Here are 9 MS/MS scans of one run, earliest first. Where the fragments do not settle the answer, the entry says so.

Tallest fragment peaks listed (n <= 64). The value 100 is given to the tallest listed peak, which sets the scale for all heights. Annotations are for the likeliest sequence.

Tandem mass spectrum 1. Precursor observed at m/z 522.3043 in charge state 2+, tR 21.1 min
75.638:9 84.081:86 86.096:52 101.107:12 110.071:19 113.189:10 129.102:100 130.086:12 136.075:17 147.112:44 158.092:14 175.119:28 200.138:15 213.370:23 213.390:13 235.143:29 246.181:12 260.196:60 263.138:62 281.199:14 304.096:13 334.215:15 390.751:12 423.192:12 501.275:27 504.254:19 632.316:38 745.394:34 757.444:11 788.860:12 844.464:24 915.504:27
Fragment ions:
175.12 y1 +R
501.28 y5
632.32 y6 +M
745.39 y7 +L
844.46 y8 +V
915.50 y9 +A
200.14 b2 +KA
158.09 y1-NH3
281.20 b3-H2O
101.11 a1
84.08 imm(K-NH3)
86.10 imm(L/I)
Proposed peptide: KAVLMAPTGR
Assignment confidence: 98%
Close rivals: n/a
Backbone bonds with an ion: 6 of 9
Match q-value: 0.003
Stretches of unproven order: A6-G9

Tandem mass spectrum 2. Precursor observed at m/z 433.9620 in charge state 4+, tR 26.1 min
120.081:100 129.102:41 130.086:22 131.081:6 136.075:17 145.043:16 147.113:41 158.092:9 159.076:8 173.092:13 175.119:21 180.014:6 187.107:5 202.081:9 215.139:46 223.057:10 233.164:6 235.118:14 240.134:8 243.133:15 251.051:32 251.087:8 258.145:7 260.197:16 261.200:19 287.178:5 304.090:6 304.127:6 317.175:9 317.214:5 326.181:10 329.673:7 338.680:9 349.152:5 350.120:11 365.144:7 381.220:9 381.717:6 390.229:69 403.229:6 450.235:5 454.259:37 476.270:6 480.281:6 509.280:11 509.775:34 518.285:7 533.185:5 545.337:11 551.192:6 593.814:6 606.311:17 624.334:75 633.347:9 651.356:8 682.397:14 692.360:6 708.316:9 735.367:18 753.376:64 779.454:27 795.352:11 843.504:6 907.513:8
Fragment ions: -
Proposed peptide: not identified

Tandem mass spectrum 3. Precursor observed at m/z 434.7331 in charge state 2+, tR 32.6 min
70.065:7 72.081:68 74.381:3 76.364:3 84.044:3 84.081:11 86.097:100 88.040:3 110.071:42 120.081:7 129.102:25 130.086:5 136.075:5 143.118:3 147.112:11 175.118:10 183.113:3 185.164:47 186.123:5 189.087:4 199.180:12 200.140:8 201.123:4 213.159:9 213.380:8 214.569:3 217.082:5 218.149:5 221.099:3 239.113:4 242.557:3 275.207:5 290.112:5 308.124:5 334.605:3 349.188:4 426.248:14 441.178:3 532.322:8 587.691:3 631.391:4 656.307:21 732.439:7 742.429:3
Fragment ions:
147.11 y1 +K
218.15 y2 +A
349.19 y3 +M
656.31 y6 +GYS
213.16 b2 +VL
129.10 y1-H2O
130.09 y1-NH3
200.14 y2-H2O
201.12 y2-NH3
185.16 a2
290.11 int(GYS-H2O)
308.12 int(GYS)
72.08 imm(V)
84.08 imm(K-NH3)
86.10 imm(L/I)
136.08 imm(Y)
Proposed peptide: VLGYSMAK
Assignment confidence: 60%
Close rivals: something else [40%]

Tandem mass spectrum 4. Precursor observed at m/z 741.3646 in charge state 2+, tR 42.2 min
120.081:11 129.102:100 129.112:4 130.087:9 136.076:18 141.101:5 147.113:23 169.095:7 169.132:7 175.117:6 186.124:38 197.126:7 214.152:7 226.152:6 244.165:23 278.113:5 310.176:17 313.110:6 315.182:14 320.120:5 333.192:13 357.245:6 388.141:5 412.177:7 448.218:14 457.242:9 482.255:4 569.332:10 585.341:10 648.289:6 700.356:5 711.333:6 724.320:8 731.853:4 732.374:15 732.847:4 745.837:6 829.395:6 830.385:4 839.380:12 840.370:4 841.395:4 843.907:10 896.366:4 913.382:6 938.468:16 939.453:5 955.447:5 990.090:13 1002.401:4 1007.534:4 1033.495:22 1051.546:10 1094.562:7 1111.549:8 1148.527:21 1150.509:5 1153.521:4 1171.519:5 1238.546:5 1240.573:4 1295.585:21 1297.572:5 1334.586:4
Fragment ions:
147.11 y1 +K
310.18 y2 +Y
457.24 y3 +F
585.34 y4 +K
700.36 y5 +D
829.40 y6 +E
1033.50 y8 +GF
1148.53 y9 +D
1295.59 y10 +F
648.29 y10^2+
186.12 b2 +GK
333.19 b3 +F
448.22 b4 +D
896.37 b8
1171.52 b10 +KF
1334.59 b11 +Y
129.10 y1-H2O
130.09 y1-NH3
169.10 b2-NH3
315.18 b3-H2O
1153.52 b10-H2O
731.85 parent-H2O^2+
320.12 int(FDG)
120.08 imm(F)
136.08 imm(Y)
Proposed peptide: GKFDGFEDKFYK selected as M+1
Assignment confidence: 90%
Close rivals: n/a
Backbone bonds with an ion: 9 of 11
Stretches of unproven order: G1-K2, G5-F6

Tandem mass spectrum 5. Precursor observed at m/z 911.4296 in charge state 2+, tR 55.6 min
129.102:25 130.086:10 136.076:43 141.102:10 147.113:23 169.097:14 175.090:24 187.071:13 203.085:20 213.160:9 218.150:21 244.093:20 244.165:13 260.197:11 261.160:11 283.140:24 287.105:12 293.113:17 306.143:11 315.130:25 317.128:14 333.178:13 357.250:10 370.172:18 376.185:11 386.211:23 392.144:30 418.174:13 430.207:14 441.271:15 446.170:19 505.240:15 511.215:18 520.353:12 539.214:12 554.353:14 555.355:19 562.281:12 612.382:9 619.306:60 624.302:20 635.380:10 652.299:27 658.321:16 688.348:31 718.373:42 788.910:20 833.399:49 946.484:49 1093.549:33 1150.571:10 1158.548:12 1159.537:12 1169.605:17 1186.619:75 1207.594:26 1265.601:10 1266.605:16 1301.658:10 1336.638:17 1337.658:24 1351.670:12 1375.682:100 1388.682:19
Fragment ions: -
Proposed peptide: unidentified
Part of the spectrum fits: MAGGEPANFLDVGGTADAK, charge 2, m/z 910.93; its peaks: y1 147.11, b2 203.09, y2 218.15, b4 317.13, y3 333.18, b5 446.17, y6 562.28, y7 619.31, y8 718.37, y9 833.40, y10 946.48, y11 1093.55, y12 1207.59, y14 1375.68

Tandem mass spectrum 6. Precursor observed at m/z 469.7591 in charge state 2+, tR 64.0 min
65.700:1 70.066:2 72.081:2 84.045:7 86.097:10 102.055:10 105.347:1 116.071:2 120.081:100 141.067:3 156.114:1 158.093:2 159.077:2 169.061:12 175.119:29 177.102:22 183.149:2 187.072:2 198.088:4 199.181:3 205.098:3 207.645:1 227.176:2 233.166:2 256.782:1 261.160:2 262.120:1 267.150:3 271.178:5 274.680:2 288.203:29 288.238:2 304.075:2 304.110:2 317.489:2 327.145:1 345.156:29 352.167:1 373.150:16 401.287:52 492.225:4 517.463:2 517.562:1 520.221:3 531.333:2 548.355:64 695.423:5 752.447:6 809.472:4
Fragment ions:
175.12 y1 +R
288.20 y2 +I
548.36 y4 +LF
274.68 y4^2+
695.42 y5 +F
158.09 y1-NH3
271.18 y2-NH3
531.33 y4-NH3
373.15 b3-H2O
233.17 int(FL-CO)
261.16 int(FL)
84.05 imm(E-H2O)
86.10 imm(L/I)
102.06 imm(E)
120.08 imm(F)
Proposed peptide: NEFLFIR
Assignment confidence: 45%
Close rivals: something else [55%]

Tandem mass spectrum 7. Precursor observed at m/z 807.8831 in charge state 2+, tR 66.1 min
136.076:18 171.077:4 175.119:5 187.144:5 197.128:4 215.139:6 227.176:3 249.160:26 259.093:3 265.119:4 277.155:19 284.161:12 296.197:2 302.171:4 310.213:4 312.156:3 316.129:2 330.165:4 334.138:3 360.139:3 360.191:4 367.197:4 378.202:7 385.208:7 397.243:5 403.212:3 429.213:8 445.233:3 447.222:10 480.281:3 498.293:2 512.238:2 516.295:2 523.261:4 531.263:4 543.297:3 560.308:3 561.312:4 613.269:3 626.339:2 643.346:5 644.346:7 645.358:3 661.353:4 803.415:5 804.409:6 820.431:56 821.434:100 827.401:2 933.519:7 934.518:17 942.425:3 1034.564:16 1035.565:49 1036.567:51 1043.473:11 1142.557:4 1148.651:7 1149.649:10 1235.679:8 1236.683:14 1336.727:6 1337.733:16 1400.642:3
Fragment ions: -
Proposed peptide: unassigned
Part of the spectrum fits: LYTSITIPTVFNSR, charge 2, m/z 806.44; its peaks: y1 175.12, b2 277.16, b3 378.20, y4 523.26, y7 820.43, y8 933.52, y9 1034.56, b11 1236.68

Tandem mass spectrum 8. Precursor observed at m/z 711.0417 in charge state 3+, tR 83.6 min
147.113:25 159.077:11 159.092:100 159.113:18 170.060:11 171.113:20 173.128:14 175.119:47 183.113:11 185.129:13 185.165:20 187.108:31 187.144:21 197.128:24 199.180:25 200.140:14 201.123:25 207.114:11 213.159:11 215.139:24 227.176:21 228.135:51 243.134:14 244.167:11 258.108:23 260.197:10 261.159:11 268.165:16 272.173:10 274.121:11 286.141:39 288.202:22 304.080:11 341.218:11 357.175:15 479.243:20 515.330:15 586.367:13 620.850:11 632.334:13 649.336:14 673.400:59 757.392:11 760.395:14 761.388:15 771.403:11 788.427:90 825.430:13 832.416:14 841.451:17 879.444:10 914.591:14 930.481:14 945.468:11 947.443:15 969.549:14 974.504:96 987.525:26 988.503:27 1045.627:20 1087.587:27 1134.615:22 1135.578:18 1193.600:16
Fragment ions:
175.12 y1 +R
288.20 y2 +L
515.33 y4 +NI
586.37 y5 +A
673.40 y6 +S
788.43 y7 +D
974.50 y8 +W
1087.59 y9 +L
228.14 b2 +LN
341.22 b3 +L
771.40 y7-NH3
479.24 y8-NH3^2+
200.14 a2
159.08 int(SA)
173.13 int(LS-CO)
183.11 int(LS-H2O)
187.14 int(TL-CO)
197.13 int(TL-H2O)
199.18 int(IL-CO)
201.12 int(LS)
215.14 int(TL)
227.18 int(IL)
243.13 int(LE)
274.12 int(SW)
159.09 imm(W)
Proposed peptide: LNLSTLESWLWDSANILR
Assignment confidence: 99%
Close rivals: n/a
Backbone bonds with an ion: 10 of 17
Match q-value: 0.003
Stretches of unproven order: L1-N2, S4-W9, N15-I16

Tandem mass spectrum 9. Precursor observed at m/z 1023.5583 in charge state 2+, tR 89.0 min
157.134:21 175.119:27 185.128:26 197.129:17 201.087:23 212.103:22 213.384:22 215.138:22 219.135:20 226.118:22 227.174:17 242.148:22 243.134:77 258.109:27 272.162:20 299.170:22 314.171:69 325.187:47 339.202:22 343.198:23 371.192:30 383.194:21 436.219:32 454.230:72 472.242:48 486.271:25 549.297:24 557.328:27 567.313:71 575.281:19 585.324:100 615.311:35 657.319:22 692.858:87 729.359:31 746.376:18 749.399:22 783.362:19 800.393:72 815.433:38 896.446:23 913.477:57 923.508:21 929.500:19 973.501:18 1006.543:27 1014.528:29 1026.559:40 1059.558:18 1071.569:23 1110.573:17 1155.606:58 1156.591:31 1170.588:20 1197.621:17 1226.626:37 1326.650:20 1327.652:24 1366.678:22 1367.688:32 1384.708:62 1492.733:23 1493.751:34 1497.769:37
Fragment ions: -
Proposed peptide: unassigned

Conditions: The analysed material came from Maribacter sp. MAR_2009_72. Sample conditions: strain: MAR_2009_72 (DSM 29384); material: cells; medium: HaHa_100V with 0.3 g/L casamino acids; treatment: galactose; dose: 2 g/L; time: harvest at OD600 0.25. The digest was prepared with trypsin. The spectra come from Q Exactive HF, and fragmentation was by HCD.